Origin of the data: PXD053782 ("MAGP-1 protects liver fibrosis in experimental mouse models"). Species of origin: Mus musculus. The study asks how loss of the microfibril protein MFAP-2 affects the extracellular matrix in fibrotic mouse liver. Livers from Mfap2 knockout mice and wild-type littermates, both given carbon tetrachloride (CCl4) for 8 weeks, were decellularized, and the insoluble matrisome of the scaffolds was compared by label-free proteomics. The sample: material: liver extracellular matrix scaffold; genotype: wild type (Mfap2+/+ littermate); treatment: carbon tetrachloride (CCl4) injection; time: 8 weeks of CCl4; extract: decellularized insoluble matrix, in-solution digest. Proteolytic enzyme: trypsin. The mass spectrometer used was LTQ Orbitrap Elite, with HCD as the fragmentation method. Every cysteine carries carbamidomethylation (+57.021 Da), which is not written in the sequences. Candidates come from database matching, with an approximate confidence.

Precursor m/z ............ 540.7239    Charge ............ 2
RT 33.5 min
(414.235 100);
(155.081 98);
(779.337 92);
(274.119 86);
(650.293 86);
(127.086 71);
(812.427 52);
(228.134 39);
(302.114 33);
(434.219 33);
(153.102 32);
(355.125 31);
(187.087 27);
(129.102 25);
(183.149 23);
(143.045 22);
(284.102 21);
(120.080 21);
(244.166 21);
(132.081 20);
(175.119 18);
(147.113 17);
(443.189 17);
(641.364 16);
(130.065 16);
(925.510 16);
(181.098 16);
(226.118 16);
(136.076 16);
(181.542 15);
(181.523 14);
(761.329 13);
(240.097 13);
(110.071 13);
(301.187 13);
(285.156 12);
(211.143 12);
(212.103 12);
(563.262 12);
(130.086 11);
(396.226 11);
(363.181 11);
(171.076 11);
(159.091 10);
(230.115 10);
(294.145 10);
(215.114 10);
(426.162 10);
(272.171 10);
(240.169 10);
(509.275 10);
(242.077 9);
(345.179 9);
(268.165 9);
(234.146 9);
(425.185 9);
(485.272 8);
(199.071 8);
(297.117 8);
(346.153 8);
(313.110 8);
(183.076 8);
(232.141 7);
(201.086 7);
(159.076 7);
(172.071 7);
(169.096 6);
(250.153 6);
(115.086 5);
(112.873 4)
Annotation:
- 175.12: y(1) +R
- 232.14: y(2) +G
- 363.18: y(3) +M
- 434.22: y(4) +A
- 563.26: y(5) +E
- 650.29: y(6) +S
- 779.34: y(7) +E
- 302.11: b(2) +DW
- 215.11: y(2)-NH3
- 346.15: y(3)-NH3
- 761.33: y(7)-H2O
- 284.10: b(2)-H2O
- 274.12: a(2)
- 159.09: imm(W)
First choice: DWESEAMGR (secure)
Theoretical neutral mass: 1079.4342 Da
Intensity explained: 30%
Source protein: Cordon-bleu protein-like 1 (Cobll1, Q3UMF0)
Organism: Mus musculus
Measured neutral mass: 1079.433 Da
Residues the ladder does not order: D1-W2